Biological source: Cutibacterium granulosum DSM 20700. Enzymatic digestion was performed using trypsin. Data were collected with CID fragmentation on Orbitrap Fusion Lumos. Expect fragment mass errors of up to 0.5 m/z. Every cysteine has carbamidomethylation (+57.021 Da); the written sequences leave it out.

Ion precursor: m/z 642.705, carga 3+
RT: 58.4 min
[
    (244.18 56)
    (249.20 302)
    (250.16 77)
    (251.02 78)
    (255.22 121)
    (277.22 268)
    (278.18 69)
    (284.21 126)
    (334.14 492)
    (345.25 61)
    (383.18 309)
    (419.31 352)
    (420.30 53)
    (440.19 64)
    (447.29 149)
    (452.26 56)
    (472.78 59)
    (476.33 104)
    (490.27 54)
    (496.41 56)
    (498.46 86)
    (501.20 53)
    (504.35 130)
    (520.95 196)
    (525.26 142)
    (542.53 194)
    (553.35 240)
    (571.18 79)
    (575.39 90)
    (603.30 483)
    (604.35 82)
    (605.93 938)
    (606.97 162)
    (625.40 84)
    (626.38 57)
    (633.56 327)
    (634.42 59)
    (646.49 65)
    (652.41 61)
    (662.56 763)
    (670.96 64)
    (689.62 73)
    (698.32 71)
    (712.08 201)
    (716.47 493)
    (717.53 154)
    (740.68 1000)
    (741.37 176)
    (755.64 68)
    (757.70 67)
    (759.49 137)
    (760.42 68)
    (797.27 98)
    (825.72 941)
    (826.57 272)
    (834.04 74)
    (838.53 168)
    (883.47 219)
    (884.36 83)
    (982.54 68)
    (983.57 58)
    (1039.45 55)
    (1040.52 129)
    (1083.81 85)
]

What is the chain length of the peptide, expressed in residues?
It has 17 residues.

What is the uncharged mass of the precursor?
Multiplying (m/z − 1.00728) by 3 gives a neutral mass of 1925.093 Da.

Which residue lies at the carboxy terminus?
Arginine, symbol R.

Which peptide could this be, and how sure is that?
- IYGLGVIPIPTNRPM[+15.9949]IR (near certain)

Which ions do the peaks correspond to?
  452.26 y7^2
  605.93 y10^2
  662.56 y11^2
  712.08 y12^2
  740.68 y13^2
  797.27 y14^2
  825.72 y15^2
  277.22 b2
  334.14 b3
  447.29 b4
  504.35 b5
  603.30 b6
  716.47 b7
  982.54 y8-18
  249.20 a2
  419.31 a4
  476.33 a5
  575.39 a6
  604.35 b6+i
  717.53 b7+i

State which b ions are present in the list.
b2, b3, b4, b5, b6 and b7.

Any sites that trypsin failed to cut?
Missed cleavages: none.

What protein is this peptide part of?
Protein translocase subunit SecA (secA, U1GM93), residues 384 to 400.